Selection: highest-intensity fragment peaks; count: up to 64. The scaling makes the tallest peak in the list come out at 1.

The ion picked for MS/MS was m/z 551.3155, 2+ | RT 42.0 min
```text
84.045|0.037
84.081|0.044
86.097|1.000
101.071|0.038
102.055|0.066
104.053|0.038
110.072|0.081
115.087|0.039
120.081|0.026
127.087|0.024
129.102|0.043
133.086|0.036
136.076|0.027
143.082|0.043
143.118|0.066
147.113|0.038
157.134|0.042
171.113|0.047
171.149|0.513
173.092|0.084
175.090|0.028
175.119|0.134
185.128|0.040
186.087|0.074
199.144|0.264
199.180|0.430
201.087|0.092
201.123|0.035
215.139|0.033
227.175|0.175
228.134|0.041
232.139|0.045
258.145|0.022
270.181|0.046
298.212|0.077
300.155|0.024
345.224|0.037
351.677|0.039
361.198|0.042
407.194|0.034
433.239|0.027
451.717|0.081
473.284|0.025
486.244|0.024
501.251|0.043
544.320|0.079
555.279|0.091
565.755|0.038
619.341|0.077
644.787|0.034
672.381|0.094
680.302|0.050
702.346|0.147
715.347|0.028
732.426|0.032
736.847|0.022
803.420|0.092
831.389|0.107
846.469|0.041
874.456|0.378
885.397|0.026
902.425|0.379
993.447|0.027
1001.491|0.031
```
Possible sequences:
#1 LIAMQAQGLR picked at isotope +1 (good, 85%)
Mods: none | Formula: C47H85N15O13S | Explained intensity: 48% | Backbone bonds with an ion: 7 of 9 | Neutral mass: 1100.616 Da (M+1 peak)
Peaks accounted for: 175.119 is y1 +R; 345.224 is y3 +GL; 473.284 is y4 +Q; 544.320 is y5 +A; 672.381 is y6 +Q; 803.420 is y7 +M; 874.456 is y8 +A; 227.175 is b2 +LI; 298.212 is b3 +A; 199.180 is a2; 143.118 is GL-CO internal; 157.134 is IA-CO internal; 171.113 is GL internal; 185.128 is IA internal; 186.087 is QG internal; 84.045 is imm Q-NH3; 86.097 is imm L/I; 101.071 is imm Q; 104.053 is imm M
Probable co-eluting peptide: AALNLSVAGASK, 2+, precursor 551.32. Ions: 143.082 is b2; 147.113 is y1; 433.239 is y5; 619.341 is y7; 732.426 is y8; 846.469 is y9

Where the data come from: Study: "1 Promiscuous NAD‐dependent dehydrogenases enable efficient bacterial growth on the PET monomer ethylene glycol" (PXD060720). This sample is of Paracoccus denitrificans SD1 origin. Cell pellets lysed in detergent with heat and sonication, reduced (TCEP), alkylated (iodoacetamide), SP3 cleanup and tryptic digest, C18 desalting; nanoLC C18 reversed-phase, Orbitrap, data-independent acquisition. The sample: material: cells. Proteolysis: trypsin. Acquisition: HCD on Orbitrap Exploris 480.